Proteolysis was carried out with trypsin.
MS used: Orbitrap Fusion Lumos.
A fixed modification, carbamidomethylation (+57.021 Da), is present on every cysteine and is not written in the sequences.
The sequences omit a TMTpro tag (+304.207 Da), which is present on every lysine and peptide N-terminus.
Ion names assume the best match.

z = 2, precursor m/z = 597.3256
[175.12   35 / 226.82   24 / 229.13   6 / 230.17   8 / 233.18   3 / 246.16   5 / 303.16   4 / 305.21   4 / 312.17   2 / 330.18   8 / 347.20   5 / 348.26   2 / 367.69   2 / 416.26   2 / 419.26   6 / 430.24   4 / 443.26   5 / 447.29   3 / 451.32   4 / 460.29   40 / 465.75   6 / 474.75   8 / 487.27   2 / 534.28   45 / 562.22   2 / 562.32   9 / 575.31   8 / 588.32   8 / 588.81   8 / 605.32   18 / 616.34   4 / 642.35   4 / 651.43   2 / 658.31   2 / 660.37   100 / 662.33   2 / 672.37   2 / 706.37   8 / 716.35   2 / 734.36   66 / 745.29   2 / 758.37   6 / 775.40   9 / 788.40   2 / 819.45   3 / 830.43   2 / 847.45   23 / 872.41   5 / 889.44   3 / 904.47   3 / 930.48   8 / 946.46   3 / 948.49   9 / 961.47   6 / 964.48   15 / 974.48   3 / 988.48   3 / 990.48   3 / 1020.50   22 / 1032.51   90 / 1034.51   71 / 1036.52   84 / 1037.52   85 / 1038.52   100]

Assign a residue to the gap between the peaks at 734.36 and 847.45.
The spacing comes out at 113.09. That corresponds to leucine or isoleucine (L/I), residue mass 113.08.

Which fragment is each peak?
y1 at 175.12, y2-NH3 at 229.13, y2 at 246.16, cleaved tag at 305.21, y3-NH3 at 330.18, y3 at 347.20, b1 at 419.26, y4-NH3 at 443.26, y4 at 460.29, b2 at 534.28, prec-H2O²⁺ at 588.32, prec-NH3²⁺ at 588.81, b3 at 605.32, y6-H2O at 642.35, y6 at 660.37, a4 at 706.37, b4-H2O at 716.35, b4 at 734.36, y7-NH3 at 758.37, y7 at 775.40, a5 at 819.45, b5-NH3 at 830.43, b5 at 847.45, b6-H2O at 930.48, b6 at 948.49

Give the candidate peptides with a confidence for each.
NDAELTAR
Reliability: very high
Alternatives: none close